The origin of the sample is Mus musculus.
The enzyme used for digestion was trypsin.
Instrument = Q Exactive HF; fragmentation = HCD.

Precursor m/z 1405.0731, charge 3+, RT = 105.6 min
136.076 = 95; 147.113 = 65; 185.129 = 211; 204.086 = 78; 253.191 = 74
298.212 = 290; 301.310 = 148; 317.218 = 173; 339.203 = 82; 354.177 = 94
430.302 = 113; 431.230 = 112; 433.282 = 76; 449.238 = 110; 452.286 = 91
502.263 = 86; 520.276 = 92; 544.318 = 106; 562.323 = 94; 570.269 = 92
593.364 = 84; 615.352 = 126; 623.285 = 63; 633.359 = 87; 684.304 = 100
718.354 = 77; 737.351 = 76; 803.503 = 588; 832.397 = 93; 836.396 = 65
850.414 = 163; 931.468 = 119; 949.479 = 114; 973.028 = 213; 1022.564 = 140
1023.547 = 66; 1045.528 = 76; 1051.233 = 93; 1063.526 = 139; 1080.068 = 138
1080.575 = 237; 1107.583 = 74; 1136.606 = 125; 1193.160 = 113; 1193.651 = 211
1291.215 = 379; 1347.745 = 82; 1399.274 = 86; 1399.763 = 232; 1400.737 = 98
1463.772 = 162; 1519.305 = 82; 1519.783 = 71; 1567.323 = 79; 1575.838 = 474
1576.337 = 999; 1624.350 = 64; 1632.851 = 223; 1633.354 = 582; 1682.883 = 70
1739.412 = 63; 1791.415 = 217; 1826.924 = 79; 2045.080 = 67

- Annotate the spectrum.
  147.11 = y1, 317.22 = y3, 430.30 = y4, 593.36 = y5, 803.50 = y7, 973.03 = y17^2, 1022.56 = y18^2, 1080.07 = y19^2, 1136.61 = y20^2, 1193.16 = y21^2, 1291.22 = y23^2, 1347.75 = y24^2, 1399.27 = y25^2, 1575.84 = y28^2, 1632.85 = y29^2, 1739.41 = y32^2, 185.13 = b2, 298.21 = b3, 562.32 = b5, 633.36 = b6, 850.41 = b9, 949.48 = b10, 1063.53 = b11, 1567.32 = y28-NH3^2, 1624.35 = y29-NH3^2, 544.32 = b5-H2O, 615.35 = b6-H2O, 718.35 = b7-H2O, 832.40 = b9-H2O, 931.47 = b10-H2O, 1045.53 = b11-H2O, 354.18 = internal PQQ, 449.24 = internal ALYT, 570.27 = internal PQQCL, 136.08 = imm Y, 1080.58 = y19^2+i, 1193.65 = y21^2+i, 1576.34 = y28^2+i, 1633.35 = y29^2+i

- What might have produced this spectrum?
  LALYTACGGVNPQQCLPVLLDVGTNNEELLRDPLYIGLK
Match confidence: very strong

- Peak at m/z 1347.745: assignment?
  That peak, m/z 1347.745, is y24^2: the last 24 residues (LPVLLDVGTNNEELLRDPLYIGLK), charge 2+.

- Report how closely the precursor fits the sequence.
  A theoretical m/z of 1405.0727 puts the error at +0.3 ppm.

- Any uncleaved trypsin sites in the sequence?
  1 missed, following R31.